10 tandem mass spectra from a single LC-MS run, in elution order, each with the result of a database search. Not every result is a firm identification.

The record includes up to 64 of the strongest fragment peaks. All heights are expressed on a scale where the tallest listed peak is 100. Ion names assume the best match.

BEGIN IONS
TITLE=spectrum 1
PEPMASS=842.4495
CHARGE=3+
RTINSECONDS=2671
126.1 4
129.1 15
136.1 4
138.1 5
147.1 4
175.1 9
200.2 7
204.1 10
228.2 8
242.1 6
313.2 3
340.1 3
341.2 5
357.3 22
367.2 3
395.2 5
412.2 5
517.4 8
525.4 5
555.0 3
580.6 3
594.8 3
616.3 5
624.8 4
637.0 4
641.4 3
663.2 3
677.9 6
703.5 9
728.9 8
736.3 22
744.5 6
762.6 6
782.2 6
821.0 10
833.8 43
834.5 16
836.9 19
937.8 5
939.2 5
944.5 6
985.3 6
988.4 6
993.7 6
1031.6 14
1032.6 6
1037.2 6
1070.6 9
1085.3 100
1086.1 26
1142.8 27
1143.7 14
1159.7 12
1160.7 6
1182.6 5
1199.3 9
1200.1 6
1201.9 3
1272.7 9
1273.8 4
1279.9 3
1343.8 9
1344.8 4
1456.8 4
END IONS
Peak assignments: nothing assigned
Best hit: no confident match

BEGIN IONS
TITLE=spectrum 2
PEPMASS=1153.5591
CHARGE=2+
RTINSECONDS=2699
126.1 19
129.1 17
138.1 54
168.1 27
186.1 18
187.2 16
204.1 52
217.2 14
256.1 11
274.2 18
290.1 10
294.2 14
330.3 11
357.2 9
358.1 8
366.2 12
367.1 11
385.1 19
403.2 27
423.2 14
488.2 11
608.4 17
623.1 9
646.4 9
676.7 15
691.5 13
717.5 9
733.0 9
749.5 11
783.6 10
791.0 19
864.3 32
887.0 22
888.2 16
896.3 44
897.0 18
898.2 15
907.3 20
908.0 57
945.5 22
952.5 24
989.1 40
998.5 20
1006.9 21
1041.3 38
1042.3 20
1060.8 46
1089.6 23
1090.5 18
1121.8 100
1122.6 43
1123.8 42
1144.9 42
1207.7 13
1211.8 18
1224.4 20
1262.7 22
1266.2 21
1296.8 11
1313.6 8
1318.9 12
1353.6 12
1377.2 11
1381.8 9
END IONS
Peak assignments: nothing assigned
Best hit: unassigned

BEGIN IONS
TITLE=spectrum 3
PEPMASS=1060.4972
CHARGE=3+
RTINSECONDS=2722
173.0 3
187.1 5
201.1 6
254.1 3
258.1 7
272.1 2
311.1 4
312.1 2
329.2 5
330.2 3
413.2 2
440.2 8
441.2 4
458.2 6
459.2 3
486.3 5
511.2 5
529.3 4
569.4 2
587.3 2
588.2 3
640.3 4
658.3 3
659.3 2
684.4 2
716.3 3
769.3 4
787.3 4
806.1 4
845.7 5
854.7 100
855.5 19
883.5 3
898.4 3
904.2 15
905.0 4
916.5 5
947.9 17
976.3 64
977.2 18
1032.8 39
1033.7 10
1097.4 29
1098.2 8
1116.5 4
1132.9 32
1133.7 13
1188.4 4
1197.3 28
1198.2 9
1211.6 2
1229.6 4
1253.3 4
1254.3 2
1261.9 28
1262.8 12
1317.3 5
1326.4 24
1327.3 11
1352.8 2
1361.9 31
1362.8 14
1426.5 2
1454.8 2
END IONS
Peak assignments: y4 at 486.3 | y13^2 at 684.4 | y16^2 at 806.1 | y17^2 at 854.7 | y18^2 at 904.2 | y19^2 at 947.9 | y20^2 at 976.3 | y21^2 at 1032.8 | y23^2 at 1132.9 | y24^2 at 1197.3 | y25^2 at 1261.9 | y26^2 at 1326.4 | y27^2 at 1361.9 | y29^2 at 1454.8 | b2 at 201.1 | b3 at 272.1 | b4 at 329.2 | b5 at 458.2 | b6 at 529.3 | b7 at 658.3 | b8 at 787.3 | b9 at 916.5 | b11 at 1116.5 | b12 at 1229.6 | y27-18^2 at 1352.8 | b3-18 at 254.1 | b4-18 at 311.1 | b5-18 at 440.2 | b6-18 at 511.2 | b7-18 at 640.3 | b8-18 at 769.3 | a2 at 173.0 | y22^2 or b23^2 at 1097.4
Best hit: EAAGEAEEEAELGSVPGGERPAGEGQGEPSLR(+14.02)
Assignment confidence: very likely
Competing matches: EAAGEAEEEAELGSVPGGER(+14.02)PAGEGQGEPSLR, long shot
The doubt is over which residue is modified.

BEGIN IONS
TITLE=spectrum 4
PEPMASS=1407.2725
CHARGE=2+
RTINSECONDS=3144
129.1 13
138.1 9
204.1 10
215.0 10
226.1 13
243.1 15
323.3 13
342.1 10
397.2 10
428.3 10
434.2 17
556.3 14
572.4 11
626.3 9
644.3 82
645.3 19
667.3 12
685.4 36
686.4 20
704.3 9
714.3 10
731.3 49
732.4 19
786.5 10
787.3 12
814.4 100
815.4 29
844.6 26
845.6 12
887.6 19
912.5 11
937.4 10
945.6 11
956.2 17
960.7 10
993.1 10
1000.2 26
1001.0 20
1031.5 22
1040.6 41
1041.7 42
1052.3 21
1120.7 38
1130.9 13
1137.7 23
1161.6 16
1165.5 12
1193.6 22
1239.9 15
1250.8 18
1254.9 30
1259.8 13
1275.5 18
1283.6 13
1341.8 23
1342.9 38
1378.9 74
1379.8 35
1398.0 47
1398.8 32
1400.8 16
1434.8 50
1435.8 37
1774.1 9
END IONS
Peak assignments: nothing assigned
Best hit: unidentified

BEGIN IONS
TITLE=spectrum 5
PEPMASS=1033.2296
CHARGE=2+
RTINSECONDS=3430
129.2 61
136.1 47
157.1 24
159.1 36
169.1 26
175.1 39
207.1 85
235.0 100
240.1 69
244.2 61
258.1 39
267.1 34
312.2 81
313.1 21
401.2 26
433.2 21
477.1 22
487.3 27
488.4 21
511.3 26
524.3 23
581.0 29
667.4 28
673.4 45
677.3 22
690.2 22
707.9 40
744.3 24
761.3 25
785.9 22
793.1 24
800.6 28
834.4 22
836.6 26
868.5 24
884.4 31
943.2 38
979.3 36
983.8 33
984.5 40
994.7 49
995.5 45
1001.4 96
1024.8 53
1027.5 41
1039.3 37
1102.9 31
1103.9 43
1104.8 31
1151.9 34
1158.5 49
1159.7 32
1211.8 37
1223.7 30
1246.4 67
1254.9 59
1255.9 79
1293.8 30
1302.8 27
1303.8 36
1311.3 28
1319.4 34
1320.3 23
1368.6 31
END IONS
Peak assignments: nothing assigned
Best hit: not identified

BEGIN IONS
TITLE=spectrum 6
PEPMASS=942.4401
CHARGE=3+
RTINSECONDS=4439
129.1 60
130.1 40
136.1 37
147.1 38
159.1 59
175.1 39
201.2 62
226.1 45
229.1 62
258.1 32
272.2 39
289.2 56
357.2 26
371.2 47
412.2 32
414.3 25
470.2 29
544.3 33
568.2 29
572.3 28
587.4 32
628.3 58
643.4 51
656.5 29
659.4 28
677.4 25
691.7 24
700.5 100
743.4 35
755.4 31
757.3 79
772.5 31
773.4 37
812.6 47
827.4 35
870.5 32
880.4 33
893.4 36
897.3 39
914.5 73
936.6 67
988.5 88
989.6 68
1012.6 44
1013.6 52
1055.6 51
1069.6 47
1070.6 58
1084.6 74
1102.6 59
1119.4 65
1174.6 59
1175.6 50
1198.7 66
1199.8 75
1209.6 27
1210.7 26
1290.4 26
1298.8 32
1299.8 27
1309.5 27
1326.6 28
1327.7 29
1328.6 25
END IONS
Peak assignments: y1 at 147.1 | y3 at 289.2 | y6 at 643.4 | y7 at 772.5 | y9 at 988.5 | y10 at 1174.6 | y12^2 at 700.5 | b2 at 229.1 | b8 at 1012.6 | b11^2 at 656.5 | y1-18 at 129.1 | y22-18^2 at 1290.4 | a2 at 201.2 | y12-18^2 or y12-17^2 at 691.7 | prec-18^3 at 936.6 | imm W at 159.1 | y9+i at 989.6 | y10+i at 1175.6
Best hit: VEMFFKDDANNDPQWSEEQLIAAK
Assignment confidence: near certain
Competing matches: none close

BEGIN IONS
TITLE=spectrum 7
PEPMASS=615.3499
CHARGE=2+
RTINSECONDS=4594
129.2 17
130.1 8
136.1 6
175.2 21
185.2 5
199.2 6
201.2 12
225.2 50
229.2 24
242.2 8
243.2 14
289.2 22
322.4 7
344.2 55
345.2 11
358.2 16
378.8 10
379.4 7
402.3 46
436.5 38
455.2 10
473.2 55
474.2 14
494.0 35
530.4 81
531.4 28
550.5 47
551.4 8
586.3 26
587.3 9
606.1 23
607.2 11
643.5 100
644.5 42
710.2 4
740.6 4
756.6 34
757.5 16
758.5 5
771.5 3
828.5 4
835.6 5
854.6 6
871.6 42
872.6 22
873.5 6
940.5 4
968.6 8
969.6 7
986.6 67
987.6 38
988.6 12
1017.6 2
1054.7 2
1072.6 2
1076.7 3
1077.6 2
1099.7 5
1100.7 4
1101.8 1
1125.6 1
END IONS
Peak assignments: nothing assigned
Best hit: no peptide assigned

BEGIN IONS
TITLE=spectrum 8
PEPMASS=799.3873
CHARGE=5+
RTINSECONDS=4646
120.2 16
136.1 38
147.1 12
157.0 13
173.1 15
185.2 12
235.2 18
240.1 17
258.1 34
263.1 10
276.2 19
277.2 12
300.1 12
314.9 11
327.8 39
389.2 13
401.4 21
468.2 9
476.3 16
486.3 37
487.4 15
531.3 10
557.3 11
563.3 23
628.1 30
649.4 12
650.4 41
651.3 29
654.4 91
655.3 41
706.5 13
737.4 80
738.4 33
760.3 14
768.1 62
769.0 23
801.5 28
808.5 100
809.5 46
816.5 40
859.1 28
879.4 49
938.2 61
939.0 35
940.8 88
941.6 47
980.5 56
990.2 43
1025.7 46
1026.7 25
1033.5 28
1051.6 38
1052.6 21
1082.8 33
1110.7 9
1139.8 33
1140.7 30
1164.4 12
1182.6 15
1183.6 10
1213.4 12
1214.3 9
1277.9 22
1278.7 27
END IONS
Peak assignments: nothing assigned
Best hit: unidentified

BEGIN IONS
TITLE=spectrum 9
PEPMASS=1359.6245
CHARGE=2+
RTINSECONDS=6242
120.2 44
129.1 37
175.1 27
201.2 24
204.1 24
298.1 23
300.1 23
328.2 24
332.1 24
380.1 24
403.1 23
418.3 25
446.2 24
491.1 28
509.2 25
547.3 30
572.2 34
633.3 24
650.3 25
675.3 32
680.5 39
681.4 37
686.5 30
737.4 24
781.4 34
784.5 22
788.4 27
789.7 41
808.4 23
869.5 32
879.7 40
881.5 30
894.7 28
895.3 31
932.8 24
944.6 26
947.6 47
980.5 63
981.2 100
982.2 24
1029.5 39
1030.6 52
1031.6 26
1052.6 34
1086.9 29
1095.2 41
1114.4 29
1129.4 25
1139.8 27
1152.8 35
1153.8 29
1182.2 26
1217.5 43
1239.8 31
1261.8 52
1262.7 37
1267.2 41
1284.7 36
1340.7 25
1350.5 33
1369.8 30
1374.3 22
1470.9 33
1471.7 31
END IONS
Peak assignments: nothing assigned
Best hit: unidentified

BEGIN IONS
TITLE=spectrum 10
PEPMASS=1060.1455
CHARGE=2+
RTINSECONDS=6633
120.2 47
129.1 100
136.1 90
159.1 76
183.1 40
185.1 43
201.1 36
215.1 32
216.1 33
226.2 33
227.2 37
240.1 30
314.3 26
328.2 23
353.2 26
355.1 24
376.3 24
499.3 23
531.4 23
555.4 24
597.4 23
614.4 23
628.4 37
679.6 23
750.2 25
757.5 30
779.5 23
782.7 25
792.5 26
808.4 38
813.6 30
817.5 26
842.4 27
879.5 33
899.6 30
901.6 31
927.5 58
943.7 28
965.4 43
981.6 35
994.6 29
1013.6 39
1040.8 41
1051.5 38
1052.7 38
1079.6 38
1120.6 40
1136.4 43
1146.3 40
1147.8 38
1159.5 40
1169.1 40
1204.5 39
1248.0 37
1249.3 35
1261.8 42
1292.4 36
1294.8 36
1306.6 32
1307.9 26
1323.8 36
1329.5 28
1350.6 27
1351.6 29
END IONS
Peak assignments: nothing assigned
Best hit: no confident match

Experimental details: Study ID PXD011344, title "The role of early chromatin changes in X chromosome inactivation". organism=Mus musculus. The study examines the order of chromatin and transcription changes during X chromosome loss of activity, induced by doxycycline-driven Xist expression in female mouse embryonic stem cells. To find HDAC3 interaction partners, anti-FLAG immunoprecipitations from endogenously 3xFLAG-tagged HDAC3 cells were compared with untagged parental cells by label-free mass spectrometry, in five replicates each. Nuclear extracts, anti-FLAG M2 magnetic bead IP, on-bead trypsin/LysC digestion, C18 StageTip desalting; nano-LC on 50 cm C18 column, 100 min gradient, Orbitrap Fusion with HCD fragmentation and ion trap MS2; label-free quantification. Proteolysis: trypsin. The spectra come from Orbitrap Fusion, and fragmentation was by HCD. Fragment tolerance: 0.5 m/z.